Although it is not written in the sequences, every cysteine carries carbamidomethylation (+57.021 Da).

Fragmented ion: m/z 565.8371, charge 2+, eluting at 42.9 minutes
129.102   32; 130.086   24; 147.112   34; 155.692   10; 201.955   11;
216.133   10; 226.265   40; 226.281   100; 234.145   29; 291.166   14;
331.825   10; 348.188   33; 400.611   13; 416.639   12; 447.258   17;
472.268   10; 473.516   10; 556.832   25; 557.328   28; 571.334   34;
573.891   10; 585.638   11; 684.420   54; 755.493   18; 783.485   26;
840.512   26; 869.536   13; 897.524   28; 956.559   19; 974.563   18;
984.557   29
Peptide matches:
- RPFVAIVGGSK | almost certain, 99%
Mods: none; Elemental formula: C52H87N15O13; Calculated mass: 1129.6608 Da; Error: -1.0 ppm; Explained intensity: 68%; Cleavages seen: 7 of 10; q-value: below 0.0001
Fragment ions: 147.112 [y(1)+]; 234.145 [y(2)+]; 291.166 [y(3)+]; 348.188 [y(4)+]; 447.258 [y(5)+]; 974.563 [y(10)+]; 571.334 [b(5)+]; 684.420 [b(6)+]; 783.485 [b(7)+]; 840.512 [b(8)+]; 897.524 [b(9)+]; 984.557 [b(10)+]; 129.102 [y(1)-H2O+]; 130.086 [y(1)-NH3+]; 216.133 [y(2)-H2O+]; 956.559 [y(10)-H2O+]; 755.493 [a(7)+]; 869.536 [a(9)+]; 556.832 [precursor-H2O++]; 557.328 [precursor-NH3++]

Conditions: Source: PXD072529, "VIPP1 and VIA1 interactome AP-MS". Species in the dataset: Synechocystis sp. PCC 6803 and Chlamydomonas reinhardtii. Sample details: extract: co-immunoprecipitation eluate, in-gel trypsin digest. The digesting enzyme was trypsin. The peptide ions were fragmented by HCD.